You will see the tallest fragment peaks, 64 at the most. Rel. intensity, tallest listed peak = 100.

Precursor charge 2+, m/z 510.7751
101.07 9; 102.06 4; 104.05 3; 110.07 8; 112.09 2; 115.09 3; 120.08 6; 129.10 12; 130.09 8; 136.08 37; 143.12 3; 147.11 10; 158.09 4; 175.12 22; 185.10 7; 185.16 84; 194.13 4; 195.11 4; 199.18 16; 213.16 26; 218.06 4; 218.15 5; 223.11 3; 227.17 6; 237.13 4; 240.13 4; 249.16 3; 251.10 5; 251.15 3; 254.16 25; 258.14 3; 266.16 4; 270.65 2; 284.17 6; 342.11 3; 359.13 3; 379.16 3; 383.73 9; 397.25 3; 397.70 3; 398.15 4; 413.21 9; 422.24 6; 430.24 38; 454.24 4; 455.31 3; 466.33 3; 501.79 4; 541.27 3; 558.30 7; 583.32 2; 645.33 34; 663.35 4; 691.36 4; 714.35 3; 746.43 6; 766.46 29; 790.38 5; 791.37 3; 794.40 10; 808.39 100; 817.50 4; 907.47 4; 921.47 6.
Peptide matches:
#1 VIYSQPSAR	very strong
Modifications: none
Formula: C45H73N13O14
Monoisotopic mass: 1019.5400 Da
Species: Homo sapiens
Precursor neutral mass: 1019.536 Da
Order not shown by the fragments: P6-A8
Peak annotations:
101.07 9 [Imm-Q]; 102.06 4 [?]; 104.05 3 [?]; 110.07 8 [?]; 112.09 2 [Imm-R-NH3]; 115.09 3 [?]; 120.08 6 [?]; 129.10 12 [?]; 130.09 8 [?]; 136.08 37 [Imm-Y]; 143.12 3 [?]; 147.11 10 [?]; 158.09 4 [y_1-NH3]; 175.12 22 [y_1]; 185.10 7 [?]; 185.16 84 [a_2]; 194.13 4 [?]; 195.11 4 [?]; 199.18 16 [?]; 213.16 26 [b_2]; 218.06 4 [?]; 218.15 5 [?]; 223.11 3 [internal-YS-CO]; 227.17 6 [?]; 237.13 4 [?]; 240.13 4 [?]; 249.16 3 [?]; 251.10 5 [internal-YS]; 251.15 3 [?]; 254.16 25 [?]; 258.14 3 [?]; 266.16 4 [?]; 270.65 2 [y_5-H2O 2+]; 284.17 6 [?]; 342.11 3 [?]; 359.13 3 [?]; 379.16 3 [internal-YSQ]; 383.73 9 [?]; 397.25 3 [?]; 397.70 3 [?]; 398.15 4 [?]; 413.21 9 [y_4-NH3]; 422.24 6 [?]; 430.24 38 [y_4]; 454.24 4 [?]; 455.31 3 [?]; 466.33 3 [?]; 501.79 4 [?]; 541.27 3 [y_5-NH3]; 558.30 7 [y_5]; 583.32 2 [?]; 645.33 34 [y_6]; 663.35 4 [?]; 691.36 4 [?]; 714.35 3 [?]; 746.43 6 [?]; 766.46 29 [?]; 790.38 5 [y_7-H2O]; 791.37 3 [y_7-NH3]; 794.40 10 [?]; 808.39 100 [y_7]; 817.50 4 [?]; 907.47 4 [?]; 921.47 6 [y_8].

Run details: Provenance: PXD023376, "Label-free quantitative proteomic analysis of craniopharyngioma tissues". Material from Homo sapiens was analysed. Label-free proteomic comparison of the two craniopharyngioma subtypes, adamantinomatous (ACP) and papillary (PCP), using frozen tumor tissue. Six ACP and six PCP tumors were each analysed by single-run LC-MS/MS to find subtype-associated protein changes. Frozen tumor tissue digested with trypsin; label-free nanoLC-MS/MS on Ultimate 3000 RSLC with EASY-Spray C18 50 cm column coupled to Q Exactive Plus, data-dependent top-15 HCD acquisition. Recorded for this sample: material: tumor tissue; clinical group: adamantinomatous craniopharyngioma. The peptides come from proteins digested with trypsin. Which instrument and fragmentation? Q Exactive Plus and HCD.